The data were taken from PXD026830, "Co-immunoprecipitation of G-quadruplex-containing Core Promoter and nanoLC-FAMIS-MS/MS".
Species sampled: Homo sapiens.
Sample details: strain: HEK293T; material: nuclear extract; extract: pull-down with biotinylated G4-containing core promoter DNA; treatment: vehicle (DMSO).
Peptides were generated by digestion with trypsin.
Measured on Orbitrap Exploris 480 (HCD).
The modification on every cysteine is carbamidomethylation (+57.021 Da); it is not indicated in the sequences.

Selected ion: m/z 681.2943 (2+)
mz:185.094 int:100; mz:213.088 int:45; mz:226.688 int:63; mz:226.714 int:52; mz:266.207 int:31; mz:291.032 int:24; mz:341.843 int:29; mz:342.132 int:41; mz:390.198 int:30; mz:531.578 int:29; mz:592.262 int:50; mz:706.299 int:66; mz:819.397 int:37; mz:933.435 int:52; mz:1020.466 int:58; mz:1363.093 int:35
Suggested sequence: DPESNINSDNEK
Confidence: confident, 99%
Modified residues: none
Explained intensity: 65%
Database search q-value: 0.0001
Taxon: Homo sapiens
Neutral mass: 1360.574 Da
Stretches of unproven order: D1-P2, S8-D9, N10-K12
Explained peaks: y3 = 390.20 | y5 = 592.26 | y6 = 706.30 | y7 = 819.40 | y8 = 933.44 | y9 = 1020.47 | b2 = 213.09 | b3 = 342.13 | a2 = 185.09